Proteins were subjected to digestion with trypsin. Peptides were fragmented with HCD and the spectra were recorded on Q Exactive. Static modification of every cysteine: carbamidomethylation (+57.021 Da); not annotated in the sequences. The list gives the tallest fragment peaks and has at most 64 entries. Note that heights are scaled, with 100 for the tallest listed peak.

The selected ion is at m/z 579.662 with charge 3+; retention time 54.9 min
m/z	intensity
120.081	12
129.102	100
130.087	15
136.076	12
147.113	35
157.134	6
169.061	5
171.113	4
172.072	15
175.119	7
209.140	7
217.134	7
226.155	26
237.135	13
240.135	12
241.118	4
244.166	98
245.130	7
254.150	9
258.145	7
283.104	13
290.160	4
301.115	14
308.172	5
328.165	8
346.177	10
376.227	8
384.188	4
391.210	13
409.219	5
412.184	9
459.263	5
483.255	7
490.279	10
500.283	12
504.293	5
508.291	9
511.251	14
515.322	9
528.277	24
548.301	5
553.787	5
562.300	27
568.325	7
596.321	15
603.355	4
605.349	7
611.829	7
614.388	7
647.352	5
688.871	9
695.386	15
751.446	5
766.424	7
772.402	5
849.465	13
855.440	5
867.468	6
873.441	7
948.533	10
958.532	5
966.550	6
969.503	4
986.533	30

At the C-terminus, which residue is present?
Lysine (K).

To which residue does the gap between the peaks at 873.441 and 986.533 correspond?
gap=113.092; residue=leucine or isoleucine (L/I); residue mass=113.084

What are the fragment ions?
y(1) +K = 147.11, y(2) +P = 244.17, y(5) +ATV = 515.32, y(6) +V = 614.39, y(7) +H = 751.45, y(7)^2+ = 376.23, y(11)^2+ = 605.35, b(2) +KE = 258.15, b(5) +GNV = 528.28, b(7) +PF = 772.40, b(8) +T = 873.44, b(9) +L = 986.53, b(10)^2+ +H = 562.30, b(11)^2+ +V = 611.83, b(12)^2+ +A = 647.35, y(1)-H2O = 129.10, y(1)-NH3 = 130.09, y(2)-H2O = 226.16, b(2)-H2O = 240.14, b(2)-NH3 = 241.12, b(4)-NH3 = 412.18, b(5)-NH3 = 511.25, b(8)-H2O = 855.44, b(9)-NH3 = 969.50, b(10)-NH3^2+ = 553.79, b(13)-H2O^2+ = 688.87, a(5) = 500.28, a(9) = 958.53, internal VA = 171.11, internal GN = 172.07, internal HV-CO = 209.14, internal PF-CO = 217.13, internal HV = 237.14, internal PF = 245.13, internal EGN-H2O = 283.10, internal EGN = 301.12, internal HVA = 308.17, internal PFT-H2O = 328.17, internal PFT = 346.18, internal HVAT = 409.22, internal PFTL = 459.26, internal PFTLH = 596.32, internal PFTLHV = 695.39, F immonium = 120.08

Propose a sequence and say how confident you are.
KEGNVPFTLHVATVPK
P(correct): 0.99

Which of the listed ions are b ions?
b2, b5, b7, b8, b9, b10, b11 and b12.

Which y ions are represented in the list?
y1, y2, y5, y6, y7 and y11.

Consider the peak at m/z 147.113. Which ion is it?
The peak at m/z 147.113 is y(1): the last residue (K), charge 1+.